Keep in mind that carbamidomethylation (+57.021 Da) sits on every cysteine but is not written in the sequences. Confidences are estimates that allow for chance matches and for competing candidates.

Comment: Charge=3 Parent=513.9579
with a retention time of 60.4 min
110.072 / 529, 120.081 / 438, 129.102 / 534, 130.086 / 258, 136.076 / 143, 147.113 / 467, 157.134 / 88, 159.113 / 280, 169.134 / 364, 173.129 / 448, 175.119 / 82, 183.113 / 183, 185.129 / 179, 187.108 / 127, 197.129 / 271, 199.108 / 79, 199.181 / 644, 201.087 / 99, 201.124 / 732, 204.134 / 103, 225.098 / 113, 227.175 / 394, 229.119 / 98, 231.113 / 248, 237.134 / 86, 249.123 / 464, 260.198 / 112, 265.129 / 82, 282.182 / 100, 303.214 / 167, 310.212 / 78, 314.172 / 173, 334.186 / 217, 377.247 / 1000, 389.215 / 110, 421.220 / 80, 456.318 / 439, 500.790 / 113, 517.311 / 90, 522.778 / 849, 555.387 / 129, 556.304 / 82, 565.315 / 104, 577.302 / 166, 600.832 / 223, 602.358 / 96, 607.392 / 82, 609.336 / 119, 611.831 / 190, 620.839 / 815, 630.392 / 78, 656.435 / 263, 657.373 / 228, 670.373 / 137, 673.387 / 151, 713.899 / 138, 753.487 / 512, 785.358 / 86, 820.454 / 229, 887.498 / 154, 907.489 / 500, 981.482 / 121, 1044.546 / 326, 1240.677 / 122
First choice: ISVPVHSFAS(fo)LNIK [probable]
Formula: C71H114N18O20
Error: +4.0 ppm
Share of listed intensity explained: 55%
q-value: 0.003
From protein: Peripherin (PRPH, P41219)
Protein positions: 407-420
Measured neutral mass: 1538.852 Da
Residues the ladder does not order: I1-S2, P4-V5, S10-N12
Peak labels:
110.072 / 529 imm(H), 120.081 / 438 imm(F), 129.102 / 534 y1-H2O, 130.086 / 258 y1-NH3, 136.076 / 143 unassigned, 147.113 / 467 y1, 157.134 / 88 unassigned, 159.113 / 280 int SV-CO, 169.134 / 364 int VP-CO, 173.129 / 448 a2, 175.119 / 82 unassigned, 183.113 / 183 b2-H2O, 185.129 / 179 unassigned, 187.108 / 127 int SV, 197.129 / 271 int VP, 199.108 / 79 unassigned, 199.181 / 644 unassigned, 201.087 / 99 unassigned, 201.124 / 732 b2, 204.134 / 103 unassigned, 225.098 / 113 int HS, 227.175 / 394 unassigned, 229.119 / 98 int S(fo)L, 231.113 / 248 unassigned, 237.134 / 86 int VH, 249.123 / 464 unassigned, 260.198 / 112 y2, 265.129 / 82 unassigned, 282.182 / 100 b3-H2O, 303.214 / 167 unassigned, 310.212 / 78 unassigned, 314.172 / 173 unassigned, 334.186 / 217 int PVH, 377.247 / 1000 unassigned, 389.215 / 110 unassigned, 421.220 / 80 int PVHS, 456.318 / 439 unassigned, 500.790 / 113 unassigned, 517.311 / 90 unassigned, 522.778 / 849 y9²⁺, 555.387 / 129 unassigned, 556.304 / 82 unassigned, 565.315 / 104 unassigned, 577.302 / 166 unassigned, 600.832 / 223 unassigned, 602.358 / 96 y5, 607.392 / 82 unassigned, 609.336 / 119 unassigned, 611.831 / 190 y11-H2O²⁺, 620.839 / 815 y11²⁺, 630.392 / 78 unassigned, 656.435 / 263 unassigned, 657.373 / 228 unassigned, 670.373 / 137 y12²⁺, 673.387 / 151 y6, 713.899 / 138 unassigned, 753.487 / 512 unassigned, 785.358 / 86 unassigned, 820.454 / 229 y7, 887.498 / 154 unassigned, 907.489 / 500 y8, 981.482 / 121 unassigned, 1044.546 / 326 y9, 1240.677 / 122 y11

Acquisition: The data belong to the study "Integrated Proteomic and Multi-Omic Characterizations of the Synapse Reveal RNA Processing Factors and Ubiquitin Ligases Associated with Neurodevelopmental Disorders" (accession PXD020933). The study's record names Homo sapiens and Mus musculus. Recorded for this sample: strain: hiPSC-derived induced neurons; material: induced neurons; time: 3 weeks; extract: postsynaptic density fraction. Protease used: trypsin. Setup: Q Exactive, HCD.